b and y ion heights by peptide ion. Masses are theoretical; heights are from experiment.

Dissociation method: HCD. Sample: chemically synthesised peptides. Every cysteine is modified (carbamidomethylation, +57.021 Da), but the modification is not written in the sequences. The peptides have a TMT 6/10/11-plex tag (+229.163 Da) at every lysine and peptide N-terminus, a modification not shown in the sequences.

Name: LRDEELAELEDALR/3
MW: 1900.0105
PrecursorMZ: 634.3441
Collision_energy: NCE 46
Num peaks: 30
175.12 100 y1
250.18 11 b2++
288.20 9 y2
307.69 42 b3++
343.25 12 b1
359.24 83 y3
372.22 27 b4++
436.74 53 b5++
474.27 23 y4
493.28 24 b6++
499.36 3 b2
528.80 29 b7++
593.32 44 b8++
603.31 15 y5
614.38 6 b3
649.86 7 b9++
714.38 4 b10++
716.39 16 y6
743.42 4 b4
771.90 6 b11++
845.44 9 y7
872.47 14 b5
916.47 11 y8
985.55 5 b6
1029.56 7 y9
1056.59 4 b7
1185.63 8 b8
1287.64 1 y11
1402.67 1 y12
1542.78 1 b11

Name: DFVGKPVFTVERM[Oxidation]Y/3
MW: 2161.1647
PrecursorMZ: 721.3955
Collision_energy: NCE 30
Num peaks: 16
329.12 7 y2
345.20 20 b1
485.22 10 y3
492.27 9 b2
503.31 100 b5++
591.33 8 b3
601.37 30 b7++
674.91 25 b8++
725.43 28 b9++
757.92 4 y10++
774.96 19 b10++
786.43 12 y11++
835.96 5 y12++
839.48 33 b11++
961.44 7 y7
1157.57 12 y9

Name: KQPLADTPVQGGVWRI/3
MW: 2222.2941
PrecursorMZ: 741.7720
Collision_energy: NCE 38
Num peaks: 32
288.20 2 y2
294.22 11 b1++
358.25 36 b2++
406.77 7 b3++
463.32 34 b4++
474.28 3 y3
498.83 18 b5++
506.29 4 y9++
556.35 100 b6++
587.43 11 b1
606.87 31 b7++
630.37 3 y5
655.40 6 b8++
687.39 16 y6
704.93 12 b9++
715.49 10 b2
768.96 4 b10++
797.47 3 b11++
815.45 16 y7
825.98 7 b12++
875.52 3 b13++
914.52 6 y8
925.62 2 b4
968.56 1 b14++
996.66 1 b5
1011.57 29 y9
1111.69 7 b6
1112.62 19 y10
1212.74 4 b7
1227.65 7 y11
1298.69 8 y12
1508.82 5 y14

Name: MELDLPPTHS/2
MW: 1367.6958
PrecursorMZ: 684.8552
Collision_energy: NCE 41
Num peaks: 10
243.11 12 y2
361.21 5 b1
441.21 3 y4
490.25 15 b2
538.26 8 y5
603.34 6 b3
718.36 100 b4
831.45 29 b5
928.50 2 b6
1025.55 1 b7

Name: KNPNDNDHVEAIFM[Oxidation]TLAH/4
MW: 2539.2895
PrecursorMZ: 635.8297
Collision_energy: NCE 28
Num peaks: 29
156.08 70 y1
227.11 22 y2
340.20 3 y3
351.24 3 b2++
368.18 5 y6++
441.25 5 y4
465.25 76 b8+++
498.27 32 b9+++
514.30 16 b5++
541.28 73 b10+++
564.96 100 b11+++
571.32 5 b6++
588.28 5 y5
602.66 32 b12+++
651.68 16 b13+++
697.36 49 b8++
700.69 16 b14+++
734.37 11 b15+++
735.35 19 y6
746.90 5 b9++
795.75 5 b17+++
811.42 5 b10++
846.94 8 b11++
848.43 5 y7
903.48 8 b12++
919.47 11 y8
1048.51 16 y9
1050.53 3 b14++
1147.58 3 y10

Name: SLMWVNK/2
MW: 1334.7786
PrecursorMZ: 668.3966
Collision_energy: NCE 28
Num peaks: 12
317.20 50 b1
376.28 36 y1
430.29 74 b2
490.32 83 y2
561.33 100 b3
589.39 70 y3
747.41 53 b4
775.47 72 y4
846.47 43 b5
906.51 43 y5
960.52 15 b6
1019.59 21 y6

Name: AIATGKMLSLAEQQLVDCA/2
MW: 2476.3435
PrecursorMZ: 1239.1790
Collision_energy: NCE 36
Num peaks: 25
250.09 12 y2
301.21 25 b1
365.11 6 y3
414.29 21 b2
485.33 14 b3
577.27 2 y5
586.38 9 b4
643.40 2 b5
666.41 30 b9++
722.95 33 b10++
758.47 41 b11++
822.99 56 b12++
887.02 56 b13++
951.05 100 b14++
1000.66 10 b6
1007.59 25 b15++
1057.13 4 b16++
1114.64 11 b17++
1131.70 11 b7
1244.78 8 b8
1331.81 9 b9
1444.90 5 b10
1515.93 6 b11
1644.98 6 b12
1773.03 3 b13

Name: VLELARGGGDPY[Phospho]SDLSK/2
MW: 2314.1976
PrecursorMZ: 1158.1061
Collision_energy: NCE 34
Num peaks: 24
329.24 11 b1
376.28 25 y1
442.32 6 b2
463.31 20 y2
571.37 14 b3
576.39 49 y3
599.34 8 b10++
684.45 7 b4
691.42 4 y4
755.49 5 b5
778.45 5 y5
780.87 1 y12++
816.39 2 y13++
870.41 4 b14++
872.93 3 y14++
911.59 8 b6
937.45 1 y15++
968.61 2 b7
993.99 2 y16++
1025.63 2 b8
1082.65 2 b9
1197.68 100 b10
1404.62 2 y11
1739.82 1 b14

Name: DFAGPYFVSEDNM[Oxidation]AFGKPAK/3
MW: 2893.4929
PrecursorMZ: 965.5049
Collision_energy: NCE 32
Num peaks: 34
345.20 32 b1
376.28 38 y1
447.31 4 y2
451.32 10 y4++
479.83 18 y5++
492.27 26 b2
544.37 100 y3
553.36 21 y6++
563.30 44 b3
588.88 20 y7++
620.32 32 b4
662.40 8 y8++
717.38 12 b5
719.42 31 y9++
776.93 8 y10++
841.45 7 y11++
880.44 29 b6
884.97 15 y12++
934.50 13 y13++
958.64 28 y5
1008.04 5 y14++
1027.51 35 b7
1089.57 4 y15++
1105.71 20 y6
1126.58 35 b8
1138.10 8 y16++
1166.61 16 y17++
1176.07 28 b17++
1202.12 5 y18++
1260.12 4 b19++
1275.66 8 y19++
1342.65 9 b10
1457.68 22 b11
1768.93 3 y12

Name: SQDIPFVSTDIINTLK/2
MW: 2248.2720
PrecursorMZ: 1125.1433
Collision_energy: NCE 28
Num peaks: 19
317.20 5 b1
376.28 24 y1
445.26 6 b2
489.36 9 y2
560.29 88 b3
590.41 10 y3
673.37 100 b4
704.45 11 y4
788.96 9 y12++
817.53 8 y5
917.49 9 b6
930.62 18 y6
1016.56 16 b7
1103.59 10 b8
1233.73 20 y9
1319.67 9 b10
1332.79 8 y10
1576.91 53 y12
1690.00 18 y13